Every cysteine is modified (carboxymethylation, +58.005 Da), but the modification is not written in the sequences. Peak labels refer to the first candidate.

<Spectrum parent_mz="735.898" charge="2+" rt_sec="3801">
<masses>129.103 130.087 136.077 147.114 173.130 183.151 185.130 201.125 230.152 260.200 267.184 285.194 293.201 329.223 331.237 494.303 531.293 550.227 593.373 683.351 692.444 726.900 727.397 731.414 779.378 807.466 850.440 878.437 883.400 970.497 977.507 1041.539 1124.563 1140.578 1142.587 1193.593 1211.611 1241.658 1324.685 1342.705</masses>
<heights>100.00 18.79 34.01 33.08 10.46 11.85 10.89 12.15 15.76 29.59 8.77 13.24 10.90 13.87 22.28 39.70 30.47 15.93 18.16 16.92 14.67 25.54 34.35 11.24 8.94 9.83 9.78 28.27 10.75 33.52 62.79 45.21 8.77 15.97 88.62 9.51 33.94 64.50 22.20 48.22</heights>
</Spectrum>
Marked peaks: y1 +K 147.114, y2 +L 260.200, y3 +A 331.237, y4 +Y 494.303, y5 +V 593.373, y6 +V 692.444, y7 +D 807.466, y8 +M[Dioxidation] 970.497, y9 +A 1041.539, y10 +T 1142.587, y11 +V 1241.658, y12 +T 1342.705, b2 +KT 230.152, b3 +V 329.223, b8 878.437, b9 +V 977.507, b10 +Y 1140.578, b11 +A 1211.611, b12 +L 1324.685, y1-18 129.103, y1-17 130.087, b11-18 1193.593, a8 850.440, prec-18^2+ 726.900, prec-17^2+ 727.397, int. TV-28 173.130, int. AL 185.130, int. TV 201.125, immonium Y 136.077
Possible peptides:
  KTVTAM[Dioxidation]DVVYALK (prob. 90%)
Modified residues: dioxidation on M6
Chemical formula: C65H111N15O21S
Calculated mass: 1469.7800 Da
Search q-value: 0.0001
Observed mass: 1469.781 Da
Order taken from the database: none

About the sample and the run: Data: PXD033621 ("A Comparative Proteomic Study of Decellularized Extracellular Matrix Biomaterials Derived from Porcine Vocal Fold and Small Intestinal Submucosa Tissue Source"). The sample was obtained from Sus scrofa. The sample: material: small intestinal submucosa; treatment: decellularized (commercial). Proteins were digested with trypsin. Instrument for these spectra: Orbitrap Fusion.